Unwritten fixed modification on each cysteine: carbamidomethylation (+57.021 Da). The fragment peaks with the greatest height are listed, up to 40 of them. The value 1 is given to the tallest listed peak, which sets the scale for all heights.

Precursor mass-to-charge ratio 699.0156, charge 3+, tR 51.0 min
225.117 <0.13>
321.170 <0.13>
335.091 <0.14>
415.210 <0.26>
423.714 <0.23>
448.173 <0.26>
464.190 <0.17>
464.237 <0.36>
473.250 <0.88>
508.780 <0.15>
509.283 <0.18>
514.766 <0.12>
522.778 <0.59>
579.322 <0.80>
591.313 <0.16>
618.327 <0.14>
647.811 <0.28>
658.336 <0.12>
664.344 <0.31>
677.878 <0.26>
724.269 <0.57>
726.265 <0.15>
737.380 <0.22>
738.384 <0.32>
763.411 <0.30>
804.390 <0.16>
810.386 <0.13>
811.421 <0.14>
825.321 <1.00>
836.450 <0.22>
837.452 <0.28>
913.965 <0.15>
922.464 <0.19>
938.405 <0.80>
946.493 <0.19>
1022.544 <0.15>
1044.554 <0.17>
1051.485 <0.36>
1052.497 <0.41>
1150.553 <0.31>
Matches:
- NHGVLHTSVVLLTEMCER: 99%
PTMs: only the fixed ones
Molecular formula: C88H147N27O28S2
Calculated monoisotopic mass: 2094.0350 Da
Mass error: -4.8 ppm
Intensity explained: 62%
Backbone bonds with an ion: 9 of 17
Protein: AP-1 complex subunit gamma-1 (AP1G1, O43747)
Organism: Homo sapiens
Assignments:
y3 464.190
y5 724.269
y6 825.321
y7 938.405
y8 1051.485
y9 1150.553
y16++ 922.464
b6 658.336
b8++ 423.714
b9++ 473.250
b10 1044.554
b10++ 522.778
b11++ 579.322
y16-NH3++ 913.965
b9-H2O++ 464.237
b13-NH3++ 677.878
y8 iso1 1052.497

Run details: This one is from Homo sapiens. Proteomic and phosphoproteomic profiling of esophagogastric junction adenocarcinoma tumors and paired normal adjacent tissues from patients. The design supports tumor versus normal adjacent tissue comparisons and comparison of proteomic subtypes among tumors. Conditions of this sample: material: esophagogastric junction tissue. The digestion used trypsin. Instrument for these spectra: autoflex.